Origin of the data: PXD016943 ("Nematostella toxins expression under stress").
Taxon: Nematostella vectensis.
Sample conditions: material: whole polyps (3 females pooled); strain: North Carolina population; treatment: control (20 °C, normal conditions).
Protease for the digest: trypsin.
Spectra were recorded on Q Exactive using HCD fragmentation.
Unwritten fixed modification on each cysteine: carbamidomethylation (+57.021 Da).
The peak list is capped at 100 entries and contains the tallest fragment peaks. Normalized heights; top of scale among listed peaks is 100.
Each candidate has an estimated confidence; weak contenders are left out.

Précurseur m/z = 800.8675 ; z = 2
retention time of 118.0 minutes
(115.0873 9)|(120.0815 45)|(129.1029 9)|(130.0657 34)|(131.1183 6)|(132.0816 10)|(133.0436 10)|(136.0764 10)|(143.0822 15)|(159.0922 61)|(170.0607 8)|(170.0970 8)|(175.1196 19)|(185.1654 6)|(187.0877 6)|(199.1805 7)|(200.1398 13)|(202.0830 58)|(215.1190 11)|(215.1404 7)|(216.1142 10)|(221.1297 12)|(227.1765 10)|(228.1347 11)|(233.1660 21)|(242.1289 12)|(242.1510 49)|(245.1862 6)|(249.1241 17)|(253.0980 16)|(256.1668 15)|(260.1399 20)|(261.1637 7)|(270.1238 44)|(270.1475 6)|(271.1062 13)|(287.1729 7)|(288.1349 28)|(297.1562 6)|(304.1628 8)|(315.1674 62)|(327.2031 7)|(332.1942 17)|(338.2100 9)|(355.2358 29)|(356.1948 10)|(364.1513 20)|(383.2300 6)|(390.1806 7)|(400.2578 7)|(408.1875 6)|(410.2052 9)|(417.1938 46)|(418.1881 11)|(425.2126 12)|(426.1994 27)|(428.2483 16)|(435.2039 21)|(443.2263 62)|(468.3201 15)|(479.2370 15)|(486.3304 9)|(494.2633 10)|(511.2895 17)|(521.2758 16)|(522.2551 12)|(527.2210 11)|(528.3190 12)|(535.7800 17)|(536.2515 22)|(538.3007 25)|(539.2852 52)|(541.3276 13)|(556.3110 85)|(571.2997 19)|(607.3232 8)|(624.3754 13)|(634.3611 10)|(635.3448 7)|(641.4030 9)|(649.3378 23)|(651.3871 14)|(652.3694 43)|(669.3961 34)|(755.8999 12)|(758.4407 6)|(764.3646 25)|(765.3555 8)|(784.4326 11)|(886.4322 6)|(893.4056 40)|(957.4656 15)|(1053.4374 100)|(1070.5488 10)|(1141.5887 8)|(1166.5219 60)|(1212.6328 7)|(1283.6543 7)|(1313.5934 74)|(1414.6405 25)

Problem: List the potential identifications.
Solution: WTFLCEDLTMER
Probability: 99%
Alternatives: none found

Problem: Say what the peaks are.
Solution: 175.1196 y1, 304.1628 y2, 536.2515 y4, 649.3378 y5, 764.3646 y6, 893.4056 y7, 1053.4374 y8, 527.2210 y8^2, 1313.5934 y10, 1414.6405 y11, 288.1349 b2, 435.2039 b3, 1166.5219 b9, 270.1238 b2-H2O, 417.1938 b3-H2O, 260.1399 a2, 120.0815 F immonium, 133.0436 C(cam) immonium, 159.0922 W immonium

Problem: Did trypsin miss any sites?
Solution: None were missed.